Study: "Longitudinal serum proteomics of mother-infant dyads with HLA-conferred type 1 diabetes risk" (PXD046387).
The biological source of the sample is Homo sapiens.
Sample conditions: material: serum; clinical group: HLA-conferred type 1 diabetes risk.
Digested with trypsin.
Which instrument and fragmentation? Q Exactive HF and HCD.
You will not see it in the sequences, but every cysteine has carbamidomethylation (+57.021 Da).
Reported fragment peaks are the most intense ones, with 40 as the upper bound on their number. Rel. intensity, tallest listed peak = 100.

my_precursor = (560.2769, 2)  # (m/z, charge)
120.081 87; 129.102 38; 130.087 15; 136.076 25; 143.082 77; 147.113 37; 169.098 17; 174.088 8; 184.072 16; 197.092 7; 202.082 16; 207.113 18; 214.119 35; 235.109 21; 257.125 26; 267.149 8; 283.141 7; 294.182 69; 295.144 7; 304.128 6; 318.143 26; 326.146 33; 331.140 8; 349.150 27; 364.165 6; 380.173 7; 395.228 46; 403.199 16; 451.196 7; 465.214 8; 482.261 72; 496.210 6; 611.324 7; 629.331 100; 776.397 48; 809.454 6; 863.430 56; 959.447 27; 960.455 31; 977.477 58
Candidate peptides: {"(+43.01)-VNSFFSTFK": 0.90}
PTMs: carbamylation on the N-terminus
Chemical formula: C53H74N12O15
Monoisotopic mass: 1118.5397 Da
Precursor mass error: -0.4 ppm
Share of listed intensity explained: 82%
Bonds covered: 8 of 8
Species: Homo sapiens
Measured neutral mass: 1118.539 Da
Stretches of unproven order: none
Annotation:
F immonium: 120.08
y(1)-H2O: 129.10
y(1)-NH3: 130.09
b(1): 143.08
y(1): 147.11
int NS-CO: 174.09
int NS-H2O: 184.07
int NS: 202.08
int SF-CO: 207.11
int SF: 235.11
b(2): 257.13
int FF-CO: 267.15
y(2): 294.18
int FF: 295.14
b(3)-H2O: 326.15
int NSF-H2O: 331.14
int NSF: 349.15
y(3): 395.23
y(4): 482.26
y(5)-H2O: 611.32
y(5): 629.33
y(6): 776.40
y(7): 863.43
y(8)-NH3: 960.46
y(8): 977.48